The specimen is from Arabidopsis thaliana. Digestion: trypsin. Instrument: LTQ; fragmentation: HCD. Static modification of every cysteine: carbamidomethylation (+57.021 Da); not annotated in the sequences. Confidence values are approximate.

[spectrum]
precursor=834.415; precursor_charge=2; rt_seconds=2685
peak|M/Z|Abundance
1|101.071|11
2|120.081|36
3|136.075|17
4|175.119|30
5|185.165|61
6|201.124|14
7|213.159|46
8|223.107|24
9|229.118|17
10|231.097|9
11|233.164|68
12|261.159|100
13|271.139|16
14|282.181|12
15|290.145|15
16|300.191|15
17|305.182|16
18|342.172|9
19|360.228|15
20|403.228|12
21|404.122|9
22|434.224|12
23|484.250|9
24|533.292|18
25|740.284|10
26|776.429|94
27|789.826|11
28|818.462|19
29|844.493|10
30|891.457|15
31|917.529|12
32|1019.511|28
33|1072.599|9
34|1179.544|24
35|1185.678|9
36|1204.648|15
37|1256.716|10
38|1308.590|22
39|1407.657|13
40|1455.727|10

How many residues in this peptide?
Number of residues: 14.

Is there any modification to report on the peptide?
No.

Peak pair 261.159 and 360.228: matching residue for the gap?
The two peaks differ by 99.069; this matches valine (V), residue mass 99.068.

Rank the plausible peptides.
  FLVECGADPYLIDR [90%]

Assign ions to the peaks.
120.081 (Imm-F); 136.075 (Imm-Y); 175.119 (y1); 185.165 (LV-CO internal); 201.124 (VE-CO internal); 213.159 (LV internal); 229.118 (VE internal); 233.164 (a2); 261.159 (b2); 290.145 (y2); 360.228 (b3); 403.228 (y3); 404.122 (CGAD internal); 776.429 (y6); 891.457 (y7); 1019.511 (y9); 1179.544 (y10); 1308.590 (y11); 1407.657 (y12)

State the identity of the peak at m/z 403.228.
At m/z 403.228 the ion is y3, which denotes the last 3 residues (IDR), charge 1+.

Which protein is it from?
Peroxisomal fatty acid beta-oxidation multifunctional protein MFP2 (MFP2, Q9ZPI5), residues 511 to 524 (other genes whose proteins hold it: 2).

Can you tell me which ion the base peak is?
The ion at m/z 261.159 is b2, corresponding to the first 2 residues (FL), charge 1+.